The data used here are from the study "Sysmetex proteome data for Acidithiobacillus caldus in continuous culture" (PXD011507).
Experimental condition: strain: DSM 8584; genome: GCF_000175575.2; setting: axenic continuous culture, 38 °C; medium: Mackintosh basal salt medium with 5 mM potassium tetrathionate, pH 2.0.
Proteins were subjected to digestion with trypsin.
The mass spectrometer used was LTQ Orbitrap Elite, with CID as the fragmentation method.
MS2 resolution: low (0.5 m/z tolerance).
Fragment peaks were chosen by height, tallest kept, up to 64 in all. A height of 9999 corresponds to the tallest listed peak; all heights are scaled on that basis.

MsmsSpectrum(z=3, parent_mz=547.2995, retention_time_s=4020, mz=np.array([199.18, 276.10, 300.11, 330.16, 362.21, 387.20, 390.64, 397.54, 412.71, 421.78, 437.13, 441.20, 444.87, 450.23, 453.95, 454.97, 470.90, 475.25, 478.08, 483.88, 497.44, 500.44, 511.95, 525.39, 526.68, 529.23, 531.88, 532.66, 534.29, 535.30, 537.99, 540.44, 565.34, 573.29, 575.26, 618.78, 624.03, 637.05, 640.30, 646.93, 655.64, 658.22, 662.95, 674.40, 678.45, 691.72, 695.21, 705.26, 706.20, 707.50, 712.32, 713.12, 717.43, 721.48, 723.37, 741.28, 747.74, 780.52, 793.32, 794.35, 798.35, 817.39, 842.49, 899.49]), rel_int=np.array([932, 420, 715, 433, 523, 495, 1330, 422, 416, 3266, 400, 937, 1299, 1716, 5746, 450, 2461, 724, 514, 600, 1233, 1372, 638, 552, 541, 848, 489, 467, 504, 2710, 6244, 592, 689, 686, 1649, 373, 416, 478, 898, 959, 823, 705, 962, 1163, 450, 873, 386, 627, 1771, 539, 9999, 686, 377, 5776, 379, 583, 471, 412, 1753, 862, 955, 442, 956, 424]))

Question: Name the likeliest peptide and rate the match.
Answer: VVMYFTGPATELLAK
ID confidence: high

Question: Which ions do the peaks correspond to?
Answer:
b2 199.18
b3 330.16
b7-H2O++ 390.64
y8++ 421.78
y9-H2O++ 441.20
y9++ 450.23
b9++ 483.88
b10++ 534.29
y5 573.29
b5 640.30
b12++ or y12++ 655.64
y6 674.40
b13++ 712.32
y13++ 721.48
b6-H2O 723.37
b6 741.28
b7 798.35
y8 842.49
y9 899.49

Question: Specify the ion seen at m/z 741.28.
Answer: m/z 741.28 represents b6, namely the first 6 residues (VVMYFT), charge 1+.

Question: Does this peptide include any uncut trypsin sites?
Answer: No.

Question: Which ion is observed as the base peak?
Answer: The annotation at m/z 712.32 is b13++, which stands for the first 13 residues (VVMYFTGPATELL), charge 2+.